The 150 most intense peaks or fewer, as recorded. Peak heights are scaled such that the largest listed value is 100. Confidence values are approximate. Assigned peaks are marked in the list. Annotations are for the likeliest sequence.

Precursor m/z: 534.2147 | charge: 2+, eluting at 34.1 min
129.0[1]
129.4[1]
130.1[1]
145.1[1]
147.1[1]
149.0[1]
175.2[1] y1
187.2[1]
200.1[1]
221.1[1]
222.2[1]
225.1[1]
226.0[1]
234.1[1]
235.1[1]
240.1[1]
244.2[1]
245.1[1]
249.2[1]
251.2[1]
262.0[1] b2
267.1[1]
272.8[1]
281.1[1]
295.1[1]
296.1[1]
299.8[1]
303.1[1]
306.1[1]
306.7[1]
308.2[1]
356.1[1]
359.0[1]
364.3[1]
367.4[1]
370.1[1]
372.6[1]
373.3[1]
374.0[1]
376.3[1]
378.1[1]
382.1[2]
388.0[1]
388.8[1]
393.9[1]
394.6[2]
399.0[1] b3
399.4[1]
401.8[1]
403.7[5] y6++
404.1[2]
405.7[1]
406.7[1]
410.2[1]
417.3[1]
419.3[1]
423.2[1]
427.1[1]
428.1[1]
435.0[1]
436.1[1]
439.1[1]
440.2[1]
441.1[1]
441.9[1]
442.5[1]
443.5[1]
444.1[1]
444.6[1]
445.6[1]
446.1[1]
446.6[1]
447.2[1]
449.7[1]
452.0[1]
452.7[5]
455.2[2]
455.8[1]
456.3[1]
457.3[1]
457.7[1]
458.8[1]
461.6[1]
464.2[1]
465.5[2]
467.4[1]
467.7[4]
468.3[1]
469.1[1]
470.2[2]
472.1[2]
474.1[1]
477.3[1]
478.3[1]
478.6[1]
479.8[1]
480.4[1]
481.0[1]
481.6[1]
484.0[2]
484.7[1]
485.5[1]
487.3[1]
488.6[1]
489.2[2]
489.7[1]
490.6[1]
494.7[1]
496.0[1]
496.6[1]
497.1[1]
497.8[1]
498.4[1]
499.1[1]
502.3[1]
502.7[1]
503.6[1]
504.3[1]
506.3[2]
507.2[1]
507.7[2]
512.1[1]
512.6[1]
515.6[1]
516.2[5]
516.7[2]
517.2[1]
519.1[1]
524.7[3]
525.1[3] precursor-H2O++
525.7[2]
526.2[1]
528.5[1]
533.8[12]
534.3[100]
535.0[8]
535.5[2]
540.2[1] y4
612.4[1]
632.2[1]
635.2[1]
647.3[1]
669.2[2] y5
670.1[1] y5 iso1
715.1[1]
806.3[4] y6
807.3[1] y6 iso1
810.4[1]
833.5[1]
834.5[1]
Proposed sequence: TC[Carbamidomethyl]HESYDR
Match confidence: fairly confident, 95%
Mods: carbamidomethylation on C2
Molecular formula: C42H62N14O17S
Calculated mass: 1066.4138 Da
Source protein: Mannosyl-oligosaccharide 1,2-alpha-mannosidase IB (Man1a2, P39098)
Residues: 493-500
Protein's organism: Mus musculus
Neutral mass: 1066.415 Da
Order not fixed by the main ion series: T1-C2, S5-D7

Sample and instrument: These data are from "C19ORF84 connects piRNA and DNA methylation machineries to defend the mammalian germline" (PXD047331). Taxon: Mus musculus. Digestion was done with trypsin. The measurements used Orbitrap Fusion Lumos as the mass spectrometer and HCD for fragmentation. MS2 resolution: low (0.5 m/z tolerance).